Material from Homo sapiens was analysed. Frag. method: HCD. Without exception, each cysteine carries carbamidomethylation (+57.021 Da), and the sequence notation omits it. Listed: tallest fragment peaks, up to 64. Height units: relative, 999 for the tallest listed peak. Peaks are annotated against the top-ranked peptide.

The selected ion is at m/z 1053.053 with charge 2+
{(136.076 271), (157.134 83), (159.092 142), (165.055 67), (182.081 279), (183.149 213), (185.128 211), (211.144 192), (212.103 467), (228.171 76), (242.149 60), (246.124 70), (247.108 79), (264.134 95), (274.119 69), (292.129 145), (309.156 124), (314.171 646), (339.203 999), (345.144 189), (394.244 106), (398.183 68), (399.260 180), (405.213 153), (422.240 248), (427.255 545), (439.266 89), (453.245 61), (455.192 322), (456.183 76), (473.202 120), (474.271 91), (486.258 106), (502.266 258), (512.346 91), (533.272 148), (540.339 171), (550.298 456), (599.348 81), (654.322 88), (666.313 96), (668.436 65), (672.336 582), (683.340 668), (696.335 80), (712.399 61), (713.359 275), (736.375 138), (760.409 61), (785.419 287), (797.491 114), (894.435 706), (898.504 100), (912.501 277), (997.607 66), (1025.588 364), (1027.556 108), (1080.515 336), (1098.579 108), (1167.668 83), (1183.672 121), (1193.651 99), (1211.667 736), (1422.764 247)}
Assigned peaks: 182.08 -> y1 +Y, 345.14 -> y2 +Y, 473.20 -> y3 +Q, 683.34 -> y5 +PL, 894.44 -> y7 +PN, 1080.52 -> y8 +W, 185.13 -> b2 +IA, 314.17 -> b3 +E, 427.26 -> b4 +I, 540.34 -> b5 +I, 668.44 -> b6 +K, 912.50 -> b8 +ED, 1025.59 -> b9 +L, 1211.67 -> b10 +W, 1422.76 -> b12 +PN, 760.41 -> b13++ +P, 455.19 -> y3-H2O, 666.31 -> y5-NH3, 1193.65 -> b10-H2O, 157.13 -> a2, 399.26 -> a4, 512.35 -> a5, 1183.67 -> a10, 183.15 -> internal-PL-CO, 211.14 -> internal-PL, 212.10 -> internal-PN, 242.15 -> internal-LQ, 264.13 -> internal-QY-CO, 292.13 -> internal-QY, 309.16 -> internal-PNP, 339.20 -> internal-PLQ, 398.18 -> internal-WPN, 405.21 -> internal-LQY, 422.24 -> internal-PNPL, 453.25 -> internal-NPLQ, 486.26 -> internal-IKED, 502.27 -> internal-PLQY, 550.30 -> internal-PNPLQ, 713.36 -> internal-PNPLQY, 136.08 -> Imm-Y, 159.09 -> Imm-W
Candidate peptides:
1) IAEIIKEDLWPNPLQYY, probability 0.99
Chemical formula: C101H149N21O28
Backbone bonds with an ion: 13 of 16
Protein's organism: Homo sapiens
Order taken from the database: I1-A2, E7-D8, P11-N12